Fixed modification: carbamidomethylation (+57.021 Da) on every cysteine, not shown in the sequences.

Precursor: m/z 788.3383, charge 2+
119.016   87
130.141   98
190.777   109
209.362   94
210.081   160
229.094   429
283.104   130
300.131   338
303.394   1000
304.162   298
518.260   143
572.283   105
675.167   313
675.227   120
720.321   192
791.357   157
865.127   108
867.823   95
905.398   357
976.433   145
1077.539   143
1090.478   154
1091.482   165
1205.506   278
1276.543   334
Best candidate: NNAADNANASDVDER, very strong
Modifications: none; Error: +4.0 ppm; Share of listed intensity explained: 56%; Bond coverage: 10 of 14; From protein: LP04613p (Dmel\CG10877, Q9VDL4); Residues: 32-46; Stretches of unproven order: S10-D11, V12-D13, E14-R15
Labelled peaks: 229.09 b2, 283.10 b3-NH3, 300.13 b3, 304.16 y2, 518.26 y4, 720.32 y6, 791.36 y7, 905.40 y8, 976.43 y9, 1090.48 y10, 1091.48 y10+i, 1205.51 y11, 1276.54 y12

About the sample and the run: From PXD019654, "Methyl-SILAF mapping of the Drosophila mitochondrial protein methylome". The sample under study is from Drosophila melanogaster. Digestion: trypsin. The spectra were recorded with HCD fragmentation.